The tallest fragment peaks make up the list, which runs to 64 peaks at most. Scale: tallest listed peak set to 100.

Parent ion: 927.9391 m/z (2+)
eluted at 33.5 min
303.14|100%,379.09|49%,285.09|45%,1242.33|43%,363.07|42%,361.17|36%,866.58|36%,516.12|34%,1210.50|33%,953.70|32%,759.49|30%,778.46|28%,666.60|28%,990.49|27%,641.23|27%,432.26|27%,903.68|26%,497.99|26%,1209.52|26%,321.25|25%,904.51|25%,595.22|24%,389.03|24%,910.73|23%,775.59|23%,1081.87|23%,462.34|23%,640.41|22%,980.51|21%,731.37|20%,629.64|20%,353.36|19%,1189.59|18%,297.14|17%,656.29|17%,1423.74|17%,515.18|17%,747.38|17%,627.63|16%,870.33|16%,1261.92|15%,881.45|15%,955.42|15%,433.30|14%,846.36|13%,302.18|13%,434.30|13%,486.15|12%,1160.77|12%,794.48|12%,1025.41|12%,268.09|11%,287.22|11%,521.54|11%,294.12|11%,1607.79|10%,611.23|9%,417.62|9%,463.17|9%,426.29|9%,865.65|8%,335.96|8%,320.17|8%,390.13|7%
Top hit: TM[Oxidation]NVAIEQSAQAYEQR
Certainty: high
Elemental formula: C76H123N23O29S; Backbone bonds with an ion: 10 of 15; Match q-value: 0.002; Protein: Coiled-coil domain-containing protein 63 (Ccdc63, Q8CDV6); Protein positions: 206-221; Observed mass: 1853.864 Da
Ions assigned: y2-H2O (285.09) | y2 (303.14) | b3 (363.07) | y3 (432.26) | b4 (462.34) | b4 13C (463.17) | b5-H2O (515.18) | b5-NH3 (516.12) | y4 (595.22) | y5 (666.60) | a7 (747.38) | b7 (775.59) | y6 (794.48) | y7 (865.65) | b9 (990.49) | b11 (1189.59) | y10 (1209.52) | b13 (1423.74)

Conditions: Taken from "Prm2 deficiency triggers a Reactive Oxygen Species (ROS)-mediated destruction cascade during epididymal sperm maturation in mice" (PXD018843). Source species: Mus musculus. Enzymatic digestion was performed using trypsin. MS instrument: LTQ Orbitrap Elite | fragmentation: CID. The fragment scans are low resolution (about ±0.5 m/z).